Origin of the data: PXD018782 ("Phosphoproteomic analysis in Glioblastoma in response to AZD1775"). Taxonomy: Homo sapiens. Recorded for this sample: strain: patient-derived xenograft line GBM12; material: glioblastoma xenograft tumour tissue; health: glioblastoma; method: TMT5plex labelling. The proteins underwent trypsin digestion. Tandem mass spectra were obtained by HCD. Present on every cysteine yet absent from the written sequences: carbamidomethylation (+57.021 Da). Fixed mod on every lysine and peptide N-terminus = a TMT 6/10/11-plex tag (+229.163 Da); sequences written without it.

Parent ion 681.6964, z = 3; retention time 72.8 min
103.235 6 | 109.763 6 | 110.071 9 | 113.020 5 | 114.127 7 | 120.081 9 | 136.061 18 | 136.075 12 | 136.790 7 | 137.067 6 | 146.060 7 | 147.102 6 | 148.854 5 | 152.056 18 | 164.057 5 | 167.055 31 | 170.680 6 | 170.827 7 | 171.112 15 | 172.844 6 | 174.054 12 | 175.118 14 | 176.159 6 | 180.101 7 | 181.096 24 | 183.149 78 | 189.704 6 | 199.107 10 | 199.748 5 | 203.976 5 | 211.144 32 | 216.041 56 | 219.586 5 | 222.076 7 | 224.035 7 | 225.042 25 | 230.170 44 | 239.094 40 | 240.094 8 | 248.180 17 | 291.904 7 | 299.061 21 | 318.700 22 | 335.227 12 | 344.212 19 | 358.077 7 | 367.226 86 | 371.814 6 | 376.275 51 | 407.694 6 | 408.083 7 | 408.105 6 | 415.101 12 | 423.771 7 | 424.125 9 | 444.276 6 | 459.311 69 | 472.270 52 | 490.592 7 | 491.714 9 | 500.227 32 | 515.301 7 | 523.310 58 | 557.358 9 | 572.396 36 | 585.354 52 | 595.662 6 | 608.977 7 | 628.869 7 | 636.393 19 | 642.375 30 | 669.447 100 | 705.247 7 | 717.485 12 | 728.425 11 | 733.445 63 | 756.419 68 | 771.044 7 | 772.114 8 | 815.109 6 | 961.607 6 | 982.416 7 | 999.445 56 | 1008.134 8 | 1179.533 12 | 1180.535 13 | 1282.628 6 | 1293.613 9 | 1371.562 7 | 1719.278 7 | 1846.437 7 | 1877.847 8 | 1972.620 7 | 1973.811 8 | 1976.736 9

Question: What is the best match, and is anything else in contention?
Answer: NQLGNY(ph)PTLPLM(ox)K
How sure: firm, 99%

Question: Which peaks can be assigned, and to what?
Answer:
376.275	y1
523.310	y2
636.393	y3
318.700	y3(2+)
733.445	y4
367.226	y4(2+)
423.771	y5(2+)
344.212	b1
472.270	b2
585.354	b3
642.375	b4
756.419	b5
999.445	b6
459.311	y2-64
572.396	y3-64
669.447	y4-64
335.227	y4-64(2+)
982.416	b6-17
1179.533	b8-18
1293.613	b9-17
444.276	a2
557.358	a3
728.425	a5
415.101	GNY(ph) internal
136.075	Imm-Y
216.041	Imm-Y(ph)
230.170	whole tag
1180.535	b8-18 13C

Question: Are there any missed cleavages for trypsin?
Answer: Zero missed sites.

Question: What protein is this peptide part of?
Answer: SAM and SH3 domain-containing protein 1 (SASH1, O94885), residues 761 to 773.